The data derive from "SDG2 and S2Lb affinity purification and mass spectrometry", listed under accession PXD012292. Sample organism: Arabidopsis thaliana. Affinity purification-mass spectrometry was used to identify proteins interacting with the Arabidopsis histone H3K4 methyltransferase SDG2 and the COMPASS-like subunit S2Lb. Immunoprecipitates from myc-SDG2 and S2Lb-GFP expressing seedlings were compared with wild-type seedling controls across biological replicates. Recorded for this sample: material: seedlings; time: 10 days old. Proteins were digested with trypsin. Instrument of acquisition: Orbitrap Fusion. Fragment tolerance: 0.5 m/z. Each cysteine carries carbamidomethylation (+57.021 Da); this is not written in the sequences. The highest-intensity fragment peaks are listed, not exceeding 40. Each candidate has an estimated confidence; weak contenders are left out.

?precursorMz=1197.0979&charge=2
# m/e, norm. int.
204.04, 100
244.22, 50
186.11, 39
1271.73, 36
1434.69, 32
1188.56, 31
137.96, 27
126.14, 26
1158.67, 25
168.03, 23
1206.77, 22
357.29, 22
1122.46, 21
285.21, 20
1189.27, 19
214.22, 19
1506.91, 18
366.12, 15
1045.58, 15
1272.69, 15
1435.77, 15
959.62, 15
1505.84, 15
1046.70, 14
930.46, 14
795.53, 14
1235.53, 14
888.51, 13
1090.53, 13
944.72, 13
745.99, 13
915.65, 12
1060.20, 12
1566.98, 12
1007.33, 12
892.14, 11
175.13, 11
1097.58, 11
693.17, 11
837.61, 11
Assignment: NVAAGM(+15.99)TGGLAYLLDEDDTLLPK (0.90)
Precursor error: -0.8 ppm
Intensity explained: 51%
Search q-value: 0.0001
Residues whose order the peaks leave open: N1-V2, A4-L10, E16-L20, P22-K23
Peak labels: 244.22 = y2; 186.11 = a2; 1271.73 = y11; 1434.69 = y12; 1188.56 = precursor-H2O++; 1158.67 = y10; 357.29 = y3; 1122.46 = b12; 285.21 = b3; 214.22 = b2; 1045.58 = y9; 1272.69 = y11 iso1; 1435.77 = y12 iso1; 959.62 = b11; 1505.84 = y13; 930.46 = y8; 1235.53 = b13; 888.51 = b10; 1090.53 = y21++